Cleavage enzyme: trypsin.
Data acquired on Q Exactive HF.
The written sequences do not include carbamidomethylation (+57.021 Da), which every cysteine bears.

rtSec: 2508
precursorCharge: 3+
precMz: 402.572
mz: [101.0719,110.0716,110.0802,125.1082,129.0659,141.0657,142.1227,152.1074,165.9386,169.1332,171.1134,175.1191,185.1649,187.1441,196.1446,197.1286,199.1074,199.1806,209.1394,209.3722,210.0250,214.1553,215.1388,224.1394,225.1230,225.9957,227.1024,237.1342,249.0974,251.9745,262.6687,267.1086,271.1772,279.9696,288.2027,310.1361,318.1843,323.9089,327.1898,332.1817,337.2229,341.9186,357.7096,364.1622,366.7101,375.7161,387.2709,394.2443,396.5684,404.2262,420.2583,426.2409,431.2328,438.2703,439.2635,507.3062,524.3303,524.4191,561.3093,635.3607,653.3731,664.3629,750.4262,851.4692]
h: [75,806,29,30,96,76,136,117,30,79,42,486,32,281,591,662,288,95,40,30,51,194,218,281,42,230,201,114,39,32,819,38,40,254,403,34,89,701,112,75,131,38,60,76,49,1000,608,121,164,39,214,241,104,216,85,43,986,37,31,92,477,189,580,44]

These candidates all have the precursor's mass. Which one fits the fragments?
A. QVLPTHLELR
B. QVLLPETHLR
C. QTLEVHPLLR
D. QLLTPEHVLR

Choice D, QLLTPEHVLR.

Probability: 0.99
Fragment ions: {"a1": 101.0719, "imm. H": 110.0716, "int. TP-CO": 171.1134, "y1": 175.1191, "int. LT-CO": 187.1441, "int. LT-H2O": 197.1286, "int. TP": 199.1074, "int. HV-CO": 209.1394, "a2": 214.1553, "int. LT": 215.1388, "b2-H2O": 224.1394, "b2-NH3": 225.1230, "int. PE": 227.1024, "int. HV": 237.1342, "int. EH-H2O": 249.0974, "y4(2+)": 262.6687, "int. EH": 267.1086, "y2-NH3": 271.1772, "y2": 288.2027, "y5-H2O(2+)": 318.1843, "y5(2+)": 327.1898, "b3-H2O": 337.2229, "int. PEH": 364.1622, "y6-H2O(2+)": 366.7101, "y6(2+)": 375.7161, "y3": 387.2709, "precursor-H2O(3+)": 396.5684, "y7(2+)": 426.2409, "b4-H2O": 438.2703, "y4-NH3": 507.3062, "y4": 524.3303, "y5-H2O": 635.3607, "y5": 653.3731, "b6-H2O": 664.3629, "y6": 750.4262, "y7": 851.4692}